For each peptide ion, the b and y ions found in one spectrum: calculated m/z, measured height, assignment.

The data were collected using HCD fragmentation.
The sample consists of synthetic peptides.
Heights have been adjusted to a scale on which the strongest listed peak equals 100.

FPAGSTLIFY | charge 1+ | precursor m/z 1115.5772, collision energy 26
m=245.128;h=2.0 [b_2]
m=316.166;h=2.0 [b_3]
m=329.150;h=2.0 [y_2]
m=373.187;h=3.0 [b_4]
m=460.219;h=6.0 [b_5]
m=561.267;h=10.0 [b_6]
m=674.351;h=51.0 [b_7]
m=743.397;h=1.0 [y_6]
m=787.435;h=100.0 [b_8]
m=800.419;h=1.0 [y_7]
m=871.456;h=1.0 [y_8]
m=934.503;h=33.0 [b_9]
m=968.509;h=5.0 [y_9]

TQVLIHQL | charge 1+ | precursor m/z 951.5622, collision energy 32
m=230.114;h=37.0 [b_2]
m=260.160;h=12.0 [y_2]
m=329.182;h=74.0 [b_3]
m=397.219;h=100.0 [y_3]
m=442.266;h=56.0 [b_4]
m=510.303;h=17.0 [y_4]
m=555.350;h=20.0 [b_5]
m=623.388;h=9.0 [y_5]
m=692.409;h=35.0 [b_6]
m=722.456;h=6.0 [y_6]
m=820.468;h=22.0 [b_7]

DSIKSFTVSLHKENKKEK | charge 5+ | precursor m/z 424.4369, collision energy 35
m=147.113;h=99.0 [y_1]
m=203.066;h=19.0 [b_2]
m=216.134;h=12.0 [y_5^3]
m=259.148;h=4.0 [y_6^3]
m=276.155;h=31.0 [y_2]
m=323.698;h=6.0 [y_5^2]
m=347.533;h=15.0 [y_8^3]
m=385.228;h=10.0 [y_9^3]
m=388.219;h=3.0 [y_6^2]
m=404.250;h=17.0 [y_3]
m=414.238;h=44.0 [y_10^3]
m=444.245;h=6.0 [b_4]
m=447.261;h=23.0 [y_11^3]
m=452.267;h=23.0 [y_7^2]
m=480.944;h=6.0 [y_12^3]
m=520.796;h=79.0 [y_8^2]
m=531.277;h=5.0 [b_5]
m=532.345;h=4.0 [y_4]
m=577.338;h=23.0 [y_9^2]
m=620.854;h=100.0 [y_10^2]
m=646.388;h=9.0 [y_5]
m=670.388;h=23.0 [y_11^2]
m=720.912;h=23.0 [y_12^2]
m=775.431;h=15.0 [y_6]
m=794.446;h=4.0 [y_13^2]
m=837.962;h=6.0 [y_14^2]
m=903.526;h=17.0 [y_7]
m=1040.585;h=5.0 [y_8]

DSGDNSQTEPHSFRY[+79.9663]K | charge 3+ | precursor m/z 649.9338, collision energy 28
m=203.066;h=41.0 [b_2]
m=260.088;h=7.0 [b_3]
m=375.115;h=12.0 [b_4]
m=390.676;h=4.0 [y_5^2]
m=459.205;h=4.0 [y_6^2]
m=489.158;h=4.0 [b_5]
m=507.731;h=53.0 [y_7^2]
m=572.253;h=6.0 [y_8^2]
m=576.190;h=4.0 [b_6]
m=622.777;h=52.0 [y_9^2]
m=686.806;h=10.0 [y_10^2]
m=693.312;h=4.0 [y_4]
m=730.322;h=65.0 [y_11^2]
m=779.829;h=2.0 [b_14^2]
m=780.344;h=11.0 [y_5]
m=787.343;h=50.0 [y_12^2]
m=844.857;h=26.0 [y_13^2]
m=873.368;h=100.0 [y_14^2]
m=916.884;h=4.0 [y_15^2]
m=917.403;h=7.0 [y_6]
m=1014.456;h=27.0 [y_7]
m=1244.546;h=2.0 [y_9]

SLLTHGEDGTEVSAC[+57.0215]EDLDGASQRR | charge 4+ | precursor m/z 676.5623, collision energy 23
m=201.123;h=7.1 [b_2]
m=488.888;h=7.1 [y_13^3]
m=570.762;h=14.3 [b_11^2]
m=620.296;h=14.3 [b_12^2]
m=653.794;h=28.6 [y_11^2]
m=663.812;h=7.1 [b_13^2]
m=689.312;h=42.8 [y_12^2]
m=732.828;h=100.0 [y_13^2]
m=782.363;h=42.8 [y_14^2]
m=835.042;h=14.3 [y_23^3]
m=846.884;h=14.3 [y_15^2]
m=1140.517;h=21.4 [b_11]

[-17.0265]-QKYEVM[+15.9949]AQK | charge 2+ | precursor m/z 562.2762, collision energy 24
m=147.113;h=34.0 [y_1]
m=240.134;h=100.0 [b_2]
m=275.171;h=12.0 [y_2]
m=346.208;h=32.0 [y_3]
m=389.676;h=2.0 [b_6^2]
m=403.198;h=42.0 [b_3]
m=425.194;h=3.0 [b_7^2]
m=442.713;h=17.0 [y_7^2]
m=493.244;h=64.0 [y_4]
m=506.760;h=2.0 [y_8^2]
m=532.240;h=45.0 [b_4]
m=592.312;h=68.0 [y_5]
m=631.309;h=37.0 [b_5]
m=721.355;h=56.0 [y_6]
m=778.344;h=13.0 [b_6]
m=849.381;h=11.0 [b_7]
m=884.418;h=82.0 [y_7]
m=977.440;h=22.0 [b_8]

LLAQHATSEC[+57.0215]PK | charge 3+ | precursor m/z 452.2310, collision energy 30
m=147.113;h=13.0 [y_1]
m=227.175;h=15.0 [b_2]
m=244.166;h=39.0 [y_2]
m=404.196;h=14.0 [y_3]
m=465.211;h=100.0 [y_8^2]
m=529.240;h=7.0 [y_9^2]
m=533.239;h=6.0 [y_4]
m=564.759;h=67.0 [y_10^2]
m=620.271;h=21.0 [y_5]
m=621.301;h=63.0 [y_11^2]
m=721.319;h=49.0 [y_6]
m=792.356;h=62.0 [y_7]
m=929.415;h=40.0 [y_8]

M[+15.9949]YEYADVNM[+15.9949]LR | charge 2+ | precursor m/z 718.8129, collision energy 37
m=175.119;h=30.3 [y_1]
m=288.203;h=12.1 [y_2]
m=311.106;h=100.0 [b_2]
m=435.238;h=3.0 [y_3]
m=440.149;h=90.9 [b_3]
m=549.281;h=18.2 [y_4]
m=648.350;h=31.8 [y_5]
m=763.377;h=31.8 [y_6]
m=834.414;h=37.9 [y_7]
m=997.477;h=40.9 [y_8]
m=1126.520;h=24.2 [y_9]
m=1289.583;h=4.5 [y_10]

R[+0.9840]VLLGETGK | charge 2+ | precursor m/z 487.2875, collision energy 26
m=147.113;h=21.0 [y_1]
m=257.161;h=17.0 [b_2]
m=305.182;h=9.0 [y_3]
m=359.211;h=23.0 [y_7^2]
m=370.245;h=3.0 [b_3]
m=408.745;h=7.0 [y_8^2]
m=434.225;h=2.0 [y_4]
m=491.246;h=76.0 [y_5]
m=604.330;h=64.0 [y_6]
m=717.414;h=100.0 [y_7]
m=816.483;h=13.0 [y_8]
m=827.462;h=16.0 [b_8]

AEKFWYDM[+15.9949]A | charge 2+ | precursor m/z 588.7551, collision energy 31
m=201.087;h=59.0 [b_2]
m=237.090;h=100.0 [y_2]
m=329.182;h=26.2 [b_3]
m=352.117;h=60.6 [y_3]
m=470.714;h=13.1 [b_7^2]
m=476.250;h=98.3 [b_4]
m=515.181;h=39.4 [y_4]
m=662.330;h=55.8 [b_5]
m=701.260;h=11.5 [y_5]
m=825.393;h=26.2 [b_6]
m=940.420;h=77.1 [b_7]
m=976.423;h=49.2 [y_7]

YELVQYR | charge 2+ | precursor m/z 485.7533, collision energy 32
m=175.119;h=10.0 [y_1]
m=283.158;h=1.0 [y_4^2]
m=293.113;h=47.0 [b_2]
m=338.182;h=9.0 [y_2]
m=406.197;h=6.0 [b_3]
m=466.241;h=31.0 [y_3]
m=565.309;h=44.0 [y_4]
m=678.393;h=100.0 [y_5]
m=807.436;h=27.0 [y_6]

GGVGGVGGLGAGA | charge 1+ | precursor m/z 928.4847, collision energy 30
m=147.076;h=18.0 [y_2]
m=214.119;h=9.0 [b_3]
m=218.114;h=17.0 [y_3]
m=271.140;h=34.0 [b_4]
m=275.135;h=46.0 [y_4]
m=328.162;h=58.0 [b_5]
m=388.219;h=40.0 [y_5]
m=427.230;h=53.0 [b_6]
m=445.241;h=31.0 [y_6]
m=484.251;h=46.0 [b_7]
m=502.262;h=100.0 [y_7]
m=541.273;h=27.0 [b_8]
m=601.330;h=19.0 [y_8]
m=654.357;h=43.0 [b_9]
m=658.352;h=46.0 [y_9]
m=711.378;h=18.0 [b_10]
m=782.416;h=33.0 [b_11]
m=814.442;h=11.0 [y_11]
m=839.437;h=12.0 [b_12]

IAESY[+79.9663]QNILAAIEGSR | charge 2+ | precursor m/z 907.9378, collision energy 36
m=175.119;h=10.0 [y_1]
m=185.128;h=26.0 [b_2]
m=262.151;h=3.0 [y_2]
m=314.171;h=9.0 [b_3]
m=319.172;h=33.0 [y_3]
m=401.203;h=3.0 [b_4]
m=448.215;h=29.0 [y_4]
m=561.299;h=24.0 [y_5]
m=632.336;h=46.0 [y_6]
m=644.233;h=3.0 [b_5]
m=703.373;h=73.0 [y_7]
m=772.291;h=3.0 [b_6]
m=816.457;h=100.0 [y_8]
m=886.334;h=8.0 [b_7]
m=929.541;h=30.0 [y_9]
m=999.418;h=4.0 [b_8]
m=1043.584;h=42.0 [y_10]
m=1171.643;h=29.0 [y_11]
m=1414.673;h=8.0 [y_12]
m=1501.705;h=9.0 [y_13]